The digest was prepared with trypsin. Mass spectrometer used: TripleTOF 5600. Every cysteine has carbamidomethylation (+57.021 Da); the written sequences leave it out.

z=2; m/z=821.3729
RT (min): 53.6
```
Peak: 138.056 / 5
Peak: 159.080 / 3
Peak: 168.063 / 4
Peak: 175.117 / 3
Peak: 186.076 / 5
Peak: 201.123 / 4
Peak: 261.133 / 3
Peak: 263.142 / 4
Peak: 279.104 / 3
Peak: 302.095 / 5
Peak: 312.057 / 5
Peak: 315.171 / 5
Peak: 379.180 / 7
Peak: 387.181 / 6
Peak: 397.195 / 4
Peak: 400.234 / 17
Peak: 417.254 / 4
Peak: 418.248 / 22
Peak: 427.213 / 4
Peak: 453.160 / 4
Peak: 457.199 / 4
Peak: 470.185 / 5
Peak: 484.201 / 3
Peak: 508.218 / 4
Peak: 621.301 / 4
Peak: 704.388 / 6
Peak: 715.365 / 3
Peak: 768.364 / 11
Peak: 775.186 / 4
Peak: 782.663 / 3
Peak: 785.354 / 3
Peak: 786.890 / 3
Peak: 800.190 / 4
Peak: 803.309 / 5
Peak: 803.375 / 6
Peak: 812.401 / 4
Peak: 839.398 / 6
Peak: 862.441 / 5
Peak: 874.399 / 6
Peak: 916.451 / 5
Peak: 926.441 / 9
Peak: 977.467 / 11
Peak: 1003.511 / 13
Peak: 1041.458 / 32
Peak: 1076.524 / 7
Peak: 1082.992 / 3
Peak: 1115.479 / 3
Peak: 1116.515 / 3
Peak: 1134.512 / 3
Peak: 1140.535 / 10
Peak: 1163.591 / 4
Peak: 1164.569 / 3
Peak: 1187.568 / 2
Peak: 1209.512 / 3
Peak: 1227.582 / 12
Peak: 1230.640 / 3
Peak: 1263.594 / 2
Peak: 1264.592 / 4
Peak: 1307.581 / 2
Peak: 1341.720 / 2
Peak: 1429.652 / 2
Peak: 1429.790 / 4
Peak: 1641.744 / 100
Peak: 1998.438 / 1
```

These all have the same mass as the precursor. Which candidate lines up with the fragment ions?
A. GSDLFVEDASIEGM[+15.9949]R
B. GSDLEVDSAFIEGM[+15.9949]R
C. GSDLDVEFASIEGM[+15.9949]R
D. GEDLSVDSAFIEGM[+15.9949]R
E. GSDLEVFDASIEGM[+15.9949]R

Option D.

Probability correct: 99%
Explained peaks: 175.12 [y1 +R], 379.18 [y3 +GM[+15.9949]], 508.22 [y4 +E], 621.30 [y5 +I], 768.36 [y6 +F], 839.40 [y7 +A], 926.44 [y8 +S], 1041.46 [y9 +D], 1140.54 [y10 +V], 1227.58 [y11 +S], 302.10 [b3 +GED], 1134.51 [b11], 1263.59 [b12 +E], 862.44 [y8-CH4SO], 977.47 [y9-CH4SO], 484.20 [b5-H2O], 1116.52 [b11-H2O], 1641.74 [prec]